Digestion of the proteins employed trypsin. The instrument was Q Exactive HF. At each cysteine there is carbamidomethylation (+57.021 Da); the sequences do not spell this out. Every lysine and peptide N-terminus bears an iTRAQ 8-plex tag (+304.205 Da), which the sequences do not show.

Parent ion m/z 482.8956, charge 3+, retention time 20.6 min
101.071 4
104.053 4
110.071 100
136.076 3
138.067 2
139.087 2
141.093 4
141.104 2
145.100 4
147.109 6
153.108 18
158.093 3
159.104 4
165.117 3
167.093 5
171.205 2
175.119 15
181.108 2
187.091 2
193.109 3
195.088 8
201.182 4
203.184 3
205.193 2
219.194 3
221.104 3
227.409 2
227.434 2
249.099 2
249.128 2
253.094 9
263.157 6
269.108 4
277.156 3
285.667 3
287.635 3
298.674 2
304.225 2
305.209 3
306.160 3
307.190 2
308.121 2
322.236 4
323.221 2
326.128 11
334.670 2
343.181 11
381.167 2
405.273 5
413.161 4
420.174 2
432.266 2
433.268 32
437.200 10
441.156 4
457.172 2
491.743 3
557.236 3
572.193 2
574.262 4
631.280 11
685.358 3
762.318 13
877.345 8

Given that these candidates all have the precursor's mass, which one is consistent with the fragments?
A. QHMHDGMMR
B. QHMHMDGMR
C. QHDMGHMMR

C, QHDMGHMMR.

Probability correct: 0.99
Fragment annotation: imm(Q) = 101.071, imm(M) = 104.053, imm(H) = 110.071, y1-NH3 = 158.093, int. GH-CO = 167.093, y1 = 175.119, int. GH = 195.088, int. HD = 253.094, int. HM = 269.108, b2-NH3(2+) = 277.156, b2(2+) = 285.667, y4(2+) = 287.635, y2 = 306.160, int. MGH = 326.128, b3-NH3(2+) = 334.670, b3(2+) = 343.181, a1 = 405.273, y3-NH3 = 420.174, b1 = 433.268, y3 = 437.200, int. HDMG = 441.156, int. MGHM = 457.172, y4-NH3 = 557.236, y4 = 574.262, y5 = 631.280, b3 = 685.358, y6 = 762.318, y7 = 877.345